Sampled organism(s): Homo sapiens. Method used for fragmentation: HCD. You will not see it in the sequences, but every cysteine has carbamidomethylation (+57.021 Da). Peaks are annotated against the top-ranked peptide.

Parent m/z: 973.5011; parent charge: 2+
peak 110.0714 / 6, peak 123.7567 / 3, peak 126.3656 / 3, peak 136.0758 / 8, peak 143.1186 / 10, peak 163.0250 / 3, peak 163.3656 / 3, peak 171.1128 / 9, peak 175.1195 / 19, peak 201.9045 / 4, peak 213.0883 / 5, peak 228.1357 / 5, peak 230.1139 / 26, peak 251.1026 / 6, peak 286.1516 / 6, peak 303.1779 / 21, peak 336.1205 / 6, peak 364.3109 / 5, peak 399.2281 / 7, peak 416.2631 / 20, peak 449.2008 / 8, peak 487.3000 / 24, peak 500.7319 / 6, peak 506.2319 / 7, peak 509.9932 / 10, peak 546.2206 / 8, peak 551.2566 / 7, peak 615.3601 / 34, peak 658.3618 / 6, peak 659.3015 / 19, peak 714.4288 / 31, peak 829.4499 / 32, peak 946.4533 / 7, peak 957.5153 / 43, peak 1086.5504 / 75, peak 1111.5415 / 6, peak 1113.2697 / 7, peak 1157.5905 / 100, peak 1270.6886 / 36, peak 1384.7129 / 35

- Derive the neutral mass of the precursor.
  Result 1944.988 Da; calc: (m/z − 1.00728) × 2.

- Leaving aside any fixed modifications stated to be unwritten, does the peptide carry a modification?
  No modifications to list.

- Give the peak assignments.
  {"y1 +R": 175.1195, "y2 +Q": 303.1779, "y3 +L": 416.2631, "y4 +A": 487.3000, "y5 +Q": 615.3601, "y6 +V": 714.4288, "y7 +D": 829.4499, "y8 +Q": 957.5153, "y9 +E": 1086.5504, "y10 +A": 1157.5905, "y11 +L": 1270.6886, "y12 +N": 1384.7129, "b2 +GI": 171.1128, "b4 +ID": 399.2281, "y2-NH3": 286.1516, "b6-NH3": 659.3015, "a2": 143.1186, "NL internal": 228.1357, "imm. Y": 136.0758}

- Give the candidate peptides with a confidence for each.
  GIIDYNLAEQDVQALQR
Est. probability: 0.99

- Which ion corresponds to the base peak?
  The signal at m/z 1157.5905 is annotated y10: the last 10 residues (AEQDVQALQR), charge 1+.

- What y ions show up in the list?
  y1, y2, y3, y4, y5, y6, y7, y8, y9, y10, y11 and y12.

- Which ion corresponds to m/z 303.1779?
  Ion: y2. m/z: 303.1779. Corresponds to the last 2 residues (QR), charge 1+.

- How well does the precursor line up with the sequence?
  Compared with the calculated m/z (973.5025), the error amounts to -1.5 ppm.